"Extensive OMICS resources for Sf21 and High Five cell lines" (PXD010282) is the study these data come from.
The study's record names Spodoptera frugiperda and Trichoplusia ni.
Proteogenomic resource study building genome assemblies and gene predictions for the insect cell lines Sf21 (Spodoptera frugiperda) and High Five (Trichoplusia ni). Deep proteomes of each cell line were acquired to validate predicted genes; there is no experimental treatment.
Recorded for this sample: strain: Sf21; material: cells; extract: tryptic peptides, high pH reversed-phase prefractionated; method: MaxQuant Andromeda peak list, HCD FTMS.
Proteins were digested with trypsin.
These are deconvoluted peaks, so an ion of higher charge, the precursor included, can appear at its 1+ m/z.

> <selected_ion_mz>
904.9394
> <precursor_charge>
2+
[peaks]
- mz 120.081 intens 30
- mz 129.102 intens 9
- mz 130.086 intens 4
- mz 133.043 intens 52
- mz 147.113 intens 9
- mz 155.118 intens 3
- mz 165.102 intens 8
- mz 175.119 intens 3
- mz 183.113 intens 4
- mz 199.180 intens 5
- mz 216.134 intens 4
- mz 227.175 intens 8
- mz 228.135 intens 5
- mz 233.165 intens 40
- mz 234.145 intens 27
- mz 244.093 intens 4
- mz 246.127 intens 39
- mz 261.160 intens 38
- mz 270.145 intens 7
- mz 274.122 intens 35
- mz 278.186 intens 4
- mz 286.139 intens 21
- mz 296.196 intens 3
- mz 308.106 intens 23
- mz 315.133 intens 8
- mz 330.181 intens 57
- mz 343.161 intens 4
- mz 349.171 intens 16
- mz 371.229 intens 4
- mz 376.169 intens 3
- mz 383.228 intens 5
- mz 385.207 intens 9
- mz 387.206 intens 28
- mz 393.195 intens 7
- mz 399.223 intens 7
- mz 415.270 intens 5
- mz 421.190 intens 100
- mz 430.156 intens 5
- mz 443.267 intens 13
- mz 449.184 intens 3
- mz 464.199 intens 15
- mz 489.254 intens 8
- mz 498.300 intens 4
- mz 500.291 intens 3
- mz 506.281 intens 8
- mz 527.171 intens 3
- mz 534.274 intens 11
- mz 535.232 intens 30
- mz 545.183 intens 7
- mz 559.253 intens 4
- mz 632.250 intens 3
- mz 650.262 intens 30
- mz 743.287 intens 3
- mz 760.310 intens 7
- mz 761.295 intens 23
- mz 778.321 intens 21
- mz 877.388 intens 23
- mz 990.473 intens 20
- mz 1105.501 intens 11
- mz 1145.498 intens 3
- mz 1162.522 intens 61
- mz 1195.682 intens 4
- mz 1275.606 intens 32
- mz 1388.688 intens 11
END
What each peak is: 147.113 = y(1) | 234.145 = y(2) | 349.171 = y(3) | 464.199 = y(4) | 535.232 = y(5) | 650.262 = y(6) | 778.321 = y(7) | 877.388 = y(8) | 990.473 = y(9) | 1105.501 = y(10) | 1162.522 = y(11) | 1275.606 = y(12) | 1388.688 = y(13) | 261.160 = b(2) | 421.190 = b(3) | 534.274 = b(4) | 129.102 = y(1)-H2O | 130.086 = y(1)-NH3 | 216.134 = y(2)-H2O | 632.250 = y(6)-H2O | 760.310 = y(7)-H2O | 761.295 = y(7)-NH3 | 1145.498 = y(11)-NH3 | 233.165 = a(2) | 393.195 = a(3) | 506.281 = a(4) | 199.180 = int(LL-CO) | 227.175 = int(LL) | 228.135 = int(VQ) | 244.093 = int(QD) | 246.127 = int(C[+57.0215]L-CO) | 274.122 = int(C[+57.0215]L) | 286.139 = int(LGD) | 308.106 = int(FC[+57.0215]) | 343.161 = int(VQD) | 385.207 = int(GDLV) | 387.206 = int(C[+57.0215]LL) | 399.223 = int(LLGD) | 430.156 = int(QDAD) | 120.081 = imm. F | 133.043 = imm. C(cam)
ID: IFC[+57.0215]LLGDLVQDADDSK
P(correct): 99%
Runners-up: none found
Modified residues: carbamidomethylation on C3
Formula: C78H125N19O28S
Theoretical neutral mass: 1807.8662 Da
Mass error: -1.1 ppm
Intensity explained: 83%
Organism: Spodoptera frugiperda
Observed mass: 1807.864 Da
Residues the ladder does not order: I1-F2